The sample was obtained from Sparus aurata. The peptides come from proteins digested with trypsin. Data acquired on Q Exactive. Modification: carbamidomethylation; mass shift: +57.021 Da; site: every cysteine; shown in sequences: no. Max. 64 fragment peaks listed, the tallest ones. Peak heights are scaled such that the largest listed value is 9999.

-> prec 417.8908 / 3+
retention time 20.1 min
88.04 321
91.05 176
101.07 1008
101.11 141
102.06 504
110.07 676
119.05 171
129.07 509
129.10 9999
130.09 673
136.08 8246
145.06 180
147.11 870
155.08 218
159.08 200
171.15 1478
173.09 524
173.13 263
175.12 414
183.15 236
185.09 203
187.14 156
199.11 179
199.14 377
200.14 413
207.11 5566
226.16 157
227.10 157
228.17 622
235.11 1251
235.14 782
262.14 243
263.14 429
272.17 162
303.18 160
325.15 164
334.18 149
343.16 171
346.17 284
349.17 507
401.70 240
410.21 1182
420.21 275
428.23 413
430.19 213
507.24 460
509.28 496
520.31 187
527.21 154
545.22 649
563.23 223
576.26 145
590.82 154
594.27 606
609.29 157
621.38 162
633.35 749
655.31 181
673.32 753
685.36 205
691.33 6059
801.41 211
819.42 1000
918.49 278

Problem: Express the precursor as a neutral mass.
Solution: 1250.651 Da, obtained as 3 × (m/z − 1.00728).

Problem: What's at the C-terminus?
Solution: Lysine (K).

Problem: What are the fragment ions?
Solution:
147.11: y1
262.14: y2
349.17: y3
420.21: y4
507.24: y5
594.27: y6
691.33: y7
346.17: y7++
819.42: y8
410.21: y8++
918.49: y9
509.28: y10++
590.82: y11++
235.11: b2
334.18: b3
129.10: y1-H2O
130.09: y1-NH3
576.26: y6-H2O
673.32: y7-H2O
801.41: y8-H2O
401.70: y8-NH3++
272.17: b5-H2O++
207.11: a2
159.08: int(SA)
171.15: int(VV-CO)
185.09: int(PS)
199.14: int(VV)
226.16: int(KP)
228.17: int(VK)
235.14: int(YV-CO)
263.14: int(YV)
343.16: int(PSSA)
430.19: int(PSSAS)
545.22: int(PSSASD)
88.04: imm D
101.11: imm K
136.08: imm Y

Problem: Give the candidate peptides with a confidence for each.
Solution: AYVVKPSSASDK
Confidence in the match: high